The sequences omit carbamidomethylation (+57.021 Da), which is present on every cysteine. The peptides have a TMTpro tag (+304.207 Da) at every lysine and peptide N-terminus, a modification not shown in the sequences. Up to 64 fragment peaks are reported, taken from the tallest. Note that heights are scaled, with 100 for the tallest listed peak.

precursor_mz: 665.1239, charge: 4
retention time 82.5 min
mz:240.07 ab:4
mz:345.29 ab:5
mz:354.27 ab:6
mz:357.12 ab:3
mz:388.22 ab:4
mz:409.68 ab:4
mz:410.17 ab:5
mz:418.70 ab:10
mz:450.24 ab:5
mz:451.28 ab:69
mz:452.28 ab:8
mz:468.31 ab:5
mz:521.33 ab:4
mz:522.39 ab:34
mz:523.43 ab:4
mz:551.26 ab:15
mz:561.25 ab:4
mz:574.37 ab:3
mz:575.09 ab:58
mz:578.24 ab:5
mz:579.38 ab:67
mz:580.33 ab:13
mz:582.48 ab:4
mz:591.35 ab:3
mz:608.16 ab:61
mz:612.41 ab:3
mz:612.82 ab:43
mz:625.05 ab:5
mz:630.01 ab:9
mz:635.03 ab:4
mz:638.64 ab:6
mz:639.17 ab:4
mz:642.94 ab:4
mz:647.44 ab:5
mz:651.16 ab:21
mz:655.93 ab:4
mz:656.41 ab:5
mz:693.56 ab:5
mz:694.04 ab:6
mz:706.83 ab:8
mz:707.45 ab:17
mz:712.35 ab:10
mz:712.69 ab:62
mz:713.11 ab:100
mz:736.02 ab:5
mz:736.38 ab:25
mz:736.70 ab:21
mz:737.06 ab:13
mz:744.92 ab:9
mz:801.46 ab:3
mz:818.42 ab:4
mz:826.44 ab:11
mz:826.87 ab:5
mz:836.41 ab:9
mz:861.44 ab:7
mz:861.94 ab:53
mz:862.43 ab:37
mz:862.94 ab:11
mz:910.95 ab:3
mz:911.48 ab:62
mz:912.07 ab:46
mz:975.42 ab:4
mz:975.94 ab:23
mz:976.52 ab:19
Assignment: KFFDGLGDYAVEQGAK - near certain, 99%
PTMs: only the fixed ones
Backbone bonds with an ion: 9 of 15
Measured neutral mass: 2656.466 Da
Order taken from the database: K1-G7
Fragment annotation:
  354.27 y4^2
  418.70 y5^2
  451.28 y1
  452.28 y1 iso1
  468.31 y6^2
  522.39 y2
  523.43 y2 iso1
  579.38 y3
  580.33 y3 iso1
  642.94 y9^2
  707.45 y4
  736.38 b8-NH3^2 or b8-H2O^2
  744.92 b8^2
  818.42 y5-H2O
  826.44 b9^2
  836.41 y5
  861.94 b10^2
  911.48 b11^2
  975.94 b12^2

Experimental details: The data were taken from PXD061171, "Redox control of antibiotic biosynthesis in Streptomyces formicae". The sample was sourced from Streptomyces formicae. Proteolytic enzyme: trypsin. Acquired on Orbitrap Eclipse with CID. MS2 resolution: low (0.5 m/z tolerance).